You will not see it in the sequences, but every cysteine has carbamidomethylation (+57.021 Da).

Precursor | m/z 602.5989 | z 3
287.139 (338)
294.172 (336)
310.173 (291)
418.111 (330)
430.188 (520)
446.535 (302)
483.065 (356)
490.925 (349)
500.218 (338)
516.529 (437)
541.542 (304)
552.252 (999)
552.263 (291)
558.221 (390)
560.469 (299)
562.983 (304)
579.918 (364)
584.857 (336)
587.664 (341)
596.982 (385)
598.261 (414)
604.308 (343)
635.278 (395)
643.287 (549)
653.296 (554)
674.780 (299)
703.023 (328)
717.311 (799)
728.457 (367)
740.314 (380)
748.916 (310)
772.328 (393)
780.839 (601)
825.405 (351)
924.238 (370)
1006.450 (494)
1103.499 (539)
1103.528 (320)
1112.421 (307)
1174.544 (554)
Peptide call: SSAQEEAPDHSYESLR
Est. probability: 70%
Fragment assignments:
mz,ion
552.263,y(9)^2
643.287,y(11)-H2O^2
772.328,y(13)-NH3^2
780.839,y(13)^2
1006.450,y(8)
1103.499,y(9)
1174.544,y(10)

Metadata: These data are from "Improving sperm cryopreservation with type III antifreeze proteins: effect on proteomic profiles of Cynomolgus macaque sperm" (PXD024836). The sample: organism: Macaca fascicularis; material: sperm. Peptides were generated by digestion with trypsin. Acquired on timsTOF Pro.